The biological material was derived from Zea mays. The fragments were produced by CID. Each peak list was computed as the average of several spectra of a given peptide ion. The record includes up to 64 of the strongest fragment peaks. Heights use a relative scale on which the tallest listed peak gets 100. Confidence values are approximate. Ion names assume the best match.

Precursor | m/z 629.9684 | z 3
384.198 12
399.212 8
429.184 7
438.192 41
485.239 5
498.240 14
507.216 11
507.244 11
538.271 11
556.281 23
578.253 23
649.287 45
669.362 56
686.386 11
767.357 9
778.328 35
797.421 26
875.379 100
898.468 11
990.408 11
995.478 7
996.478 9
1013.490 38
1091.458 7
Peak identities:
m/z 507.216: y(4)
m/z 578.253: y(5)
m/z 649.287: y(6)
m/z 778.328: y(7)
m/z 875.379: y(8)
m/z 438.192: y(8)^2
m/z 990.408: y(9)
m/z 1091.458: y(10)
m/z 384.198: b(3)
m/z 485.239: b(4)
m/z 556.281: b(5)
m/z 669.362: b(6)
m/z 797.421: b(7)
m/z 399.212: b(7)^2
m/z 898.468: b(8)
m/z 1013.490: b(9)
m/z 507.244: b(9)^2
m/z 429.184: y(8)-H2O^2
m/z 538.271: b(5)-H2O
m/z 995.478: b(9)-H2O
m/z 996.478: b(9)-NH3
m/z 498.240: b(9)-H2O^2
Top hit: FVHTALQTDPEAAEC(+57.02)AK
Est. probability: 0.99
Intensity explained: 96%
From protein: Glucose-6-phosphate isomerase, cytosolic (PHI1, P49105)
Position in protein: 163-179